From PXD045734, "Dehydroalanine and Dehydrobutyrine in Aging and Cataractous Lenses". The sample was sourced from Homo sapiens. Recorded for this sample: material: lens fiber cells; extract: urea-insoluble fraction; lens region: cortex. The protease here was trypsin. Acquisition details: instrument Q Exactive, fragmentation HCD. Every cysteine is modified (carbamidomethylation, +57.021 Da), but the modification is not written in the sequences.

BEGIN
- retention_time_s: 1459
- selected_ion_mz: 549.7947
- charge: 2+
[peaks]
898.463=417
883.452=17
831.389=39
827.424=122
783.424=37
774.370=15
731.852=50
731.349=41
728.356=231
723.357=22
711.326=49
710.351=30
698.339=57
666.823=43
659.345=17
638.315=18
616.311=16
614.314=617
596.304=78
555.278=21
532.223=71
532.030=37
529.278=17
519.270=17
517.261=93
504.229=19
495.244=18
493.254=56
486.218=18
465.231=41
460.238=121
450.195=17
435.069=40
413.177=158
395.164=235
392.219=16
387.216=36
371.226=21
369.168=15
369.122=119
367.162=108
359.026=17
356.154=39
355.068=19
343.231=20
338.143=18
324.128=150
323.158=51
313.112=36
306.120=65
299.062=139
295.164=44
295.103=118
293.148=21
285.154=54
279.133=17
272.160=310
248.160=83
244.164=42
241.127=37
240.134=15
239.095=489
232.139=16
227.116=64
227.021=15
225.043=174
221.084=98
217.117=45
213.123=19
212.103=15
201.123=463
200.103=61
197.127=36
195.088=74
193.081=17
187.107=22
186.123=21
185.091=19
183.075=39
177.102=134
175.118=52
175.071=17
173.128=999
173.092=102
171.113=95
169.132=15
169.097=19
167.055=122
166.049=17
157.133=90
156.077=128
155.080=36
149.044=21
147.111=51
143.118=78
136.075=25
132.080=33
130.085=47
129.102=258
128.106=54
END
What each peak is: 129.10 y1-H2O, 130.09 y1-NH3, 143.12 internal-VA-CO, 147.11 y1, 155.08 internal-PG, 171.11 internal-VA, 173.13 a2, 201.12 b2, 212.10 internal-NP, 244.16 a3, 248.16 y2, 272.16 b3, 285.15 internal-AVN, 343.23 a4, 367.16 internal-PGPD, 371.23 b4, 460.24 y4, 517.26 y5, 596.30 y6-H2O, 614.31 y6, 710.35 y7-H2O, 711.33 y7-NH3, 728.36 y7, 827.42 y8, 898.46 y9
Candidate: TVAVNPGPDTK
How sure: 0.99
Formula: C47H79N13O17 | Theoretical neutral mass: 1097.5717 Da | Precursor error: +2.9 ppm | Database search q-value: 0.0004 | Protein's organism: Homo sapiens | Residues whose order the peaks leave open: T1-V2, P8-D9